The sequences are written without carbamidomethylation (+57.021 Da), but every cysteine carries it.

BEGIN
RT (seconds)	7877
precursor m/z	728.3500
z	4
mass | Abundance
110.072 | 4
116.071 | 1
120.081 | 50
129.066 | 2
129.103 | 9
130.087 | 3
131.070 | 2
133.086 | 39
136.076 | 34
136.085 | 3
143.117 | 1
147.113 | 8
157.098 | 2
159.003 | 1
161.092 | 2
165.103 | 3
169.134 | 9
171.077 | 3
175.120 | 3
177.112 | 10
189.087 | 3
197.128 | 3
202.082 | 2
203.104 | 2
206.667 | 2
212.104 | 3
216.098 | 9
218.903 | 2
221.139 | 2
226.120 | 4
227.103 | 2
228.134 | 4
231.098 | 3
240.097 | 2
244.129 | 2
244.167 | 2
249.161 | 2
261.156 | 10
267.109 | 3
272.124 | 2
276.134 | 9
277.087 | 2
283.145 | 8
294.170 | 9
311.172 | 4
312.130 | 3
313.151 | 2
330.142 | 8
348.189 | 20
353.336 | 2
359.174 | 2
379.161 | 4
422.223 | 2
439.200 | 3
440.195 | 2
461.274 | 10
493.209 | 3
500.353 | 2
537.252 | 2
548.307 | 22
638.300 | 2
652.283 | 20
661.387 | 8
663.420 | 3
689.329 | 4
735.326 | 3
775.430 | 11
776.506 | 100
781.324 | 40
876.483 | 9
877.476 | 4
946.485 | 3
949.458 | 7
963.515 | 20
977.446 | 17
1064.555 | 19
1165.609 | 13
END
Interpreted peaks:
m/z 147.11: y1 +K
m/z 261.16: y2 +N
m/z 348.19: y3 +S
m/z 461.27: y4 +L
m/z 548.31: y5 +S
m/z 661.39: y6 +L
m/z 775.43: y7 +N
m/z 876.48: y8 +T
m/z 963.52: y9 +S
m/z 1064.56: y10 +T
m/z 1165.61: y11 +T
m/z 294.17: b2 +RH
m/z 422.22: b3 +Q
m/z 537.25: b4 +D
m/z 652.28: b5 +D
m/z 781.32: b6 +E
m/z 977.45: b8 +PV
m/z 735.33: b12++
m/z 129.10: y1-H2O
m/z 130.09: y1-NH3
m/z 244.13: y2-NH3
m/z 946.49: y9-NH3
m/z 203.10: b3-NH3++
m/z 161.09: internal TS-CO
m/z 169.13: internal PV-CO
m/z 171.08: internal TS-H2O
m/z 189.09: internal TS
m/z 197.13: internal PV
m/z 202.08: internal NS
m/z 216.10: internal SQ
m/z 227.10: internal EP
m/z 228.13: internal NL
m/z 276.13: internal FQ
m/z 311.17: internal PVN
m/z 312.13: internal NSQ-H2O
m/z 330.14: internal NSQ
m/z 379.16: internal SQY
m/z 439.20: internal QYF
m/z 493.21: internal NSQY
m/z 689.33: internal PVNSQY
m/z 110.07: imm(H)
m/z 120.08: imm(F)
m/z 136.08: imm(Y)
Possible identities:
1. RHQDDEPVNSQYFQTTSTNLSLSNK picked at isotope +1 - 90%
PTMs: none | Formula: C122H189N37O46 | Taxon: Homo sapiens | Residues whose order the peaks leave open: R1-H2, P7-V8, N9-Y12, F13-Q14

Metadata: Material from Homo sapiens was analysed. Experimental condition: strain: HEK293T; material: cells; method: Q Exactive, data-dependent MS/MS. Digestion: trypsin. Method used for fragmentation: HCD.